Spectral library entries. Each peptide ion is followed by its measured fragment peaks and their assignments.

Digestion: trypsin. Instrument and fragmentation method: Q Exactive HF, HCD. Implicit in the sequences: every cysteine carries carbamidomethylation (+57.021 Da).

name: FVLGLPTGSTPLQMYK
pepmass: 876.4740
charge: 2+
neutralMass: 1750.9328
peakList:
  1222.614: 100  # y11
  120.081: 56  # imm(F)
  219.149: 44  # a2
  247.144: 39  # b2
  779.411: 32  # y6
  417.250: 29  # b4
  318.181: 25
  611.811: 17  # y11 2+
  315.207: 15
  284.197: 15  # int LGL
  502.339: 14
  1024.515: 14  # y9
  389.255: 13  # a4
  287.212: 12
  339.203: 11  # int PLQ
  171.113: 10  # int LG
  1392.722: 9  # y13
  403.270: 9
  270.181: 9  # int VLG
  1125.562: 9  # y10
  431.265: 8
  1204.599: 6  # y11-H2O
  569.275: 6  # y4
  304.165: 6
  199.108: 6  # int PT
  880.464: 6  # y7
  355.269: 5
  485.309: 5
  782.402: 5
  360.230: 5  # b3
  426.200: 5
  310.176: 5  # y2
  338.246: 5
  147.103: 5
  256.203: 5
  441.214: 5  # y3
  428.293: 4
  383.266: 4  # int VLGL
  147.113: 4  # y1
  213.160: 4  # int VL
Confidence: 99%

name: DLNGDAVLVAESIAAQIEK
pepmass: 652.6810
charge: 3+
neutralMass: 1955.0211
peakList:
  201.123: 100  # a2
  659.370: 57  # y6
  588.334: 31  # y5
  859.485: 28  # y8
  1059.565: 26  # y10
  229.118: 19  # b2
  201.087: 18  # int AE
  798.397: 17  # b8
  102.055: 17  # imm(E)
  772.454: 16  # y7
  685.314: 16  # b7
  988.528: 16  # y9
  271.139: 15  # int AAQ
  389.239: 15  # y3
  270.107: 13
  147.112: 12  # y1
  276.155: 12  # y2
  668.289: 11  # b7-NH3
  173.128: 11
  517.297: 11  # y4
  171.112: 11  # int AV
  358.135: 10  # int NGDA
  200.102: 9  # int AQ
  343.161: 9  # b3
  287.098: 9  # int NGD
  258.144: 9  # y2-H2O
  897.467: 9  # b9
  586.245: 8  # b6
  101.071: 8  # imm(Q)
  569.218: 8  # b6-NH3
  384.226: 7  # int IAAQ
  129.102: 7  # y1-H2O
  500.273: 7  # y4-NH3
  173.092: 7  # int AE-CO
  1158.623: 7  # y11
  440.176: 7
  781.369: 6  # b8-NH3
  553.260: 6
  457.201: 6
  185.164: 6
Confidence: 99%

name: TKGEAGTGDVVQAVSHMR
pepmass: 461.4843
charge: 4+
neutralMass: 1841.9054
peakList:
  700.356: 100  # y6
  129.103: 96
  530.250: 86  # y4
  359.029: 82
  406.200: 75  # y7-NH3 2+
  429.089: 57
  405.705: 53  # y7-H2O 2+
  828.416: 52  # y7
  629.319: 41  # y5
  452.290: 38
  101.072: 38  # imm(Q)
  464.245: 31  # y8 2+
  228.135: 30  # int VQ
  175.119: 29  # y1
  187.108: 29  # int VS
  443.219: 27  # y3
  799.357: 26  # b9-H2O
  265.629: 24  # y4 2+
  187.145: 23
  272.125: 23  # int GDV
  159.076: 23  # int GT
  120.081: 22
  171.149: 21
  927.481: 21  # y8
  117.103: 20
  306.160: 19  # y2
  187.072: 19  # int GE
  141.066: 18  # int GT-H2O
  215.103: 18  # int DV
  811.398: 17
  350.683: 17  # y6 2+
  817.369: 17  # b9
  544.271: 16  # b6
  230.150: 16  # b2
  359.714: 15
  299.171: 14  # int VQA
  898.426: 14  # b10-H2O
  222.113: 14  # y3 2+
  143.118: 14
  414.712: 14  # y7 2+
Confidence: 99%

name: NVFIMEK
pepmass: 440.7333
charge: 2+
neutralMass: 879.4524
peakList:
  186.124: 100  # a2
  423.268: 63
  120.081: 52  # imm(F)
  432.274: 36
  407.195: 34  # y3
  173.129: 33
  147.112: 32  # y1
  127.087: 31
  432.765: 29
  667.347: 28  # y5
  129.103: 24  # y1-H2O
  175.090: 23
  203.085: 22
  169.097: 22
  141.102: 22
  261.160: 20
  258.145: 18  # y2-H2O
  233.165: 18
  380.739: 18
  136.076: 18
  520.282: 15  # y4
  130.086: 15  # y1-NH3
  166.087: 15
  276.155: 12  # y2
  238.126: 12
  285.134: 12
  237.124: 12
  681.355: 11
  390.239: 11
  261.091: 11
  214.119: 11  # b2
  398.748: 9
  423.706: 8
  257.127: 8
  518.291: 7
  201.123: 7
  255.161: 7
  246.180: 7
  389.746: 6
  177.086: 6
Confidence: 98%

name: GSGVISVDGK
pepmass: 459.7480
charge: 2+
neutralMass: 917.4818
peakList:
  618.345: 100  # y6
  129.102: 95  # y1-H2O
  204.134: 82  # y2
  505.261: 78  # y5
  184.072: 60  # b3-H2O
  319.161: 56  # y3
  273.155: 53  # a4
  255.145: 44
  117.066: 33  # a2
  301.151: 27  # b4
  145.061: 27  # b2
  774.433: 26  # y8
  202.082: 26  # b3
  120.081: 23
  127.050: 21  # b2-H2O
  139.050: 20
  418.230: 20  # y4
  147.113: 17  # y1
  201.124: 16  # int IS
  450.743: 12  # p-H2O 2+
  187.107: 12  # y2-NH3
  186.124: 12  # y2-H2O
  283.140: 12  # b4-H2O
  157.097: 11  # int GV
  717.415: 10  # y7
  159.113: 10
  130.086: 9  # y1-NH3
  244.129: 9  # y5-H2O 2+
  302.132: 9  # y3-NH3
  415.219: 8  # int ISVD
  504.277: 8
  487.248: 8  # y5-H2O
  600.338: 8  # b7
  348.187: 7
  185.165: 7
  339.202: 7
  537.215: 6
  110.072: 6
  175.118: 6
  173.128: 6  # int IS-CO
Confidence: 99%